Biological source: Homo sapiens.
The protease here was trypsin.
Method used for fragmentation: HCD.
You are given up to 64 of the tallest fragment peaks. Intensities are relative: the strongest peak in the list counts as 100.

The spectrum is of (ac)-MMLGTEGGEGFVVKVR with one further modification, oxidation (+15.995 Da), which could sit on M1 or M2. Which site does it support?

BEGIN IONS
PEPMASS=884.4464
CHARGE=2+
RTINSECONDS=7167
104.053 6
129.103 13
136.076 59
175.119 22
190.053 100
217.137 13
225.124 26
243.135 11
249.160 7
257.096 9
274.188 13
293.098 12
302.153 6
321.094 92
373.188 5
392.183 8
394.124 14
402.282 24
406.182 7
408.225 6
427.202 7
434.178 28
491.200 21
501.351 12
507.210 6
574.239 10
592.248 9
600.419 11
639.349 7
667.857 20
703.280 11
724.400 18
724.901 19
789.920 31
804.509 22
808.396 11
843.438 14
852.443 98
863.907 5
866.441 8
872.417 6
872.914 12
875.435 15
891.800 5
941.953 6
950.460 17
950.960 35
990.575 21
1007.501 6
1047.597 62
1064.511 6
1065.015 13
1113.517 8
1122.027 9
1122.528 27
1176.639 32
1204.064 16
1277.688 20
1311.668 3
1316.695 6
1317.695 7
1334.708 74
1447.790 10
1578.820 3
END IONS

Site assignment: M1 ((ac)-M(ox)MLGTEGGEGFVVKVR). M1, not M2, is consistent with b1 at 190.053, y15++ at 789.920 and y15 at 1578.820.

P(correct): 0.99
Assigned peaks: 104.053 (imm M), 175.119 (y1), 190.053 (b1), 257.096 (b2-CH4SO), 274.188 (y2), 293.098 (a2), 302.153 (MLG internal), 321.094 (b2), 402.282 (y3), 406.182 (a3), 427.202 (b4-CH4SO), 434.178 (b3), 491.200 (b4), 501.351 (y4), 574.239 (b5-H2O), 592.248 (b5), 600.419 (y5), 639.349 (y12++), 667.857 (y13++), 703.280 (b6-H2O), 724.400 (y14++), 724.901 (y14++ isotope), 789.920 (y15++), 804.509 (y7), 852.443 (precursor-CH4SO++), 875.435 (precursor-H2O++), 990.575 (y9), 1047.597 (y10), 1176.639 (y11), 1277.688 (y12), 1316.695 (y13-H2O), 1317.695 (y13-H2O isotope), 1334.708 (y13), 1447.790 (y14), 1578.820 (y15)